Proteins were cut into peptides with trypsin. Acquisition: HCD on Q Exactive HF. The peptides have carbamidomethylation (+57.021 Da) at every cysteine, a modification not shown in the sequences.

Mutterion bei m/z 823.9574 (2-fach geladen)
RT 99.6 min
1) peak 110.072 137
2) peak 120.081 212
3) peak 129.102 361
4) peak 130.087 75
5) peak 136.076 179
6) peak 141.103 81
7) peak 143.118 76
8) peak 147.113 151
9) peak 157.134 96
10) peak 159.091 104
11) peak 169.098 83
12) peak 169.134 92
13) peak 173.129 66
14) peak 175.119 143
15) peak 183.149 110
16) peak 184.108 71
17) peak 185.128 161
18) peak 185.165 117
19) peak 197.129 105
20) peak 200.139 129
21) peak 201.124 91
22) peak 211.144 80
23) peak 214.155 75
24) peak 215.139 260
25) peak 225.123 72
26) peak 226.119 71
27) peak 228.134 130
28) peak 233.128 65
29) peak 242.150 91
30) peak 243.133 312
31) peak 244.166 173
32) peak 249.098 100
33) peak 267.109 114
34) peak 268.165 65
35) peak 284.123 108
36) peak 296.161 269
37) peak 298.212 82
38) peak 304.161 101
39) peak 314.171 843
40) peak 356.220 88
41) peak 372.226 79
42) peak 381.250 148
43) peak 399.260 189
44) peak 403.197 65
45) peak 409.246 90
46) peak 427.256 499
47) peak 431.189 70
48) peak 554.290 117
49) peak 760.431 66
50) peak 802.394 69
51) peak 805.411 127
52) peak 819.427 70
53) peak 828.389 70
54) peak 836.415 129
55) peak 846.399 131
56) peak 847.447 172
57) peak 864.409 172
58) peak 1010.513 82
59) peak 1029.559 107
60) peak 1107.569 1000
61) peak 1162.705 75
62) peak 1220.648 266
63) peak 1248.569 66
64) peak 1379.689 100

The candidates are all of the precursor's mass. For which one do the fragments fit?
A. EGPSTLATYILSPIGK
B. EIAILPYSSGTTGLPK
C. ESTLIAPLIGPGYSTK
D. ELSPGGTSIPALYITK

The peptide is EIAILPYSSGTTGLPK (B). b and y ions matched: 2 for A, 10 for B, 1 for C and 3 for D.

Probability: 99%
Interpreted peaks: y1-H2O (129.102); y1-NH3 (130.087); Imm-Y (136.076); y1 (147.113); IA-CO internal (157.134); LP-CO internal (183.149); IA internal (185.128); LP internal (211.144); a2 (215.139); b2-H2O (225.123); b2 (243.133); y2 (244.166); GLP internal (268.165); b3-H2O (296.161); IAI internal (298.212); b3 (314.171); a4 (399.260); b4-H2O (409.246); b4 (427.256); y11(2+) (554.290); y9 (847.447); y10 (1010.513); y11 (1107.569); y12 (1220.648)